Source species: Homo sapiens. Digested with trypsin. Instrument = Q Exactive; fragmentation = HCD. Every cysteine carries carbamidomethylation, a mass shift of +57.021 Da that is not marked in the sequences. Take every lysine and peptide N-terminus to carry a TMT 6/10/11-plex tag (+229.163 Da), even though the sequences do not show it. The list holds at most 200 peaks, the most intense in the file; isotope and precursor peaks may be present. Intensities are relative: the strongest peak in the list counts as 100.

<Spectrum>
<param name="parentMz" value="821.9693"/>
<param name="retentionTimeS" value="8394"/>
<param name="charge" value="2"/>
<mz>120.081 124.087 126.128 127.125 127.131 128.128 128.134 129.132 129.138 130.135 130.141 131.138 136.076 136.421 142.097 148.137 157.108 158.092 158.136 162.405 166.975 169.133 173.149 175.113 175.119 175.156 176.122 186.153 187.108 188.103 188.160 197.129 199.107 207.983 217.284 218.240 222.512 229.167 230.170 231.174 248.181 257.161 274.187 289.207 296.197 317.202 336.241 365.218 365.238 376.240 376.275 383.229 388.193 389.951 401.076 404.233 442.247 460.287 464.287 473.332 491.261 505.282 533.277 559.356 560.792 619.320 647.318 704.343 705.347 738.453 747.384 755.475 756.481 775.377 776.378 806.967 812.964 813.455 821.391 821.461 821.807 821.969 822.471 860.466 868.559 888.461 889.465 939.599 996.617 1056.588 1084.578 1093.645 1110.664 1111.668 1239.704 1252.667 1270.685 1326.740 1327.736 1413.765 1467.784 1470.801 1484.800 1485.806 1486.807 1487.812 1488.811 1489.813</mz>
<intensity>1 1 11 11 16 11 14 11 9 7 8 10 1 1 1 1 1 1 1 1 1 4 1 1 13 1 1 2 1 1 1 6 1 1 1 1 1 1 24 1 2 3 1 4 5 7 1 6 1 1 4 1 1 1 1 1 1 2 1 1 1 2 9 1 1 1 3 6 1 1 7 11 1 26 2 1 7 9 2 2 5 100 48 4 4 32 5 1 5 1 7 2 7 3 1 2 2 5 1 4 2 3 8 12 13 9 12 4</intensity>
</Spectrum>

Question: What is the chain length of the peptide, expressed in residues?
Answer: Residues: 14.

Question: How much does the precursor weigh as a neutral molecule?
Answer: 1641.924 Da; that is (m/z − 1.00728) times 2.

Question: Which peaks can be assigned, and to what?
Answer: 175.119 = y1+; 274.187 = y2+; 460.287 = y4+; 559.356 = y5+; 755.475 = y7+; 868.559 = y8+; 939.599 = y9+; 996.617 = y10+; 1110.664 = y11+; 1239.704 = y12+; 1326.740 = y13+; 317.202 = b1+; 404.233 = b2+; 533.277 = b3+; 647.318 = b4+; 704.343 = b5+; 775.377 = b6+; 888.461 = b7+; 1084.578 = b9+; 1270.685 = b11+; 157.108 = y1-H2O+; 158.092 = y1-NH3+; 257.161 = y2-NH3+; 738.453 = y7-NH3+; 1093.645 = y11-NH3+; 1252.667 = b11-H2O+; 289.207 = a1+; 376.240 = a2+; 505.282 = a3+; 619.320 = a4+; 747.384 = a6+; 860.466 = a7+; 1056.588 = a9+; 812.964 = precursor-H2O++; 813.455 = precursor-NH3++; 821.969 = precursor++; 169.133 = int. PV-CO; 187.108 = int. VS; 197.129 = int. PV; 296.197 = int. PVV; 383.229 = int. PVVS; 230.170 = cleaved tag; 126.128 = reporter; 127.125 = reporter; 127.131 = reporter; 128.128 = reporter; 128.134 = reporter; 129.132 = reporter; 129.138 = reporter; 130.135 = reporter; 130.141 = reporter; 131.138 = reporter; 176.122 = y1+ isotope; 231.174 = cleaved tag isotope; 705.347 = b5+ isotope; 756.481 = y7+ isotope; 776.378 = b6+ isotope; 822.471 = precursor++ isotope; 889.465 = b7+ isotope; 1111.668 = y11+ isotope; 1327.736 = y13+ isotope

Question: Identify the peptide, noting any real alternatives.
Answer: {"SSENGALPVVSVVR": "firm, 99%"}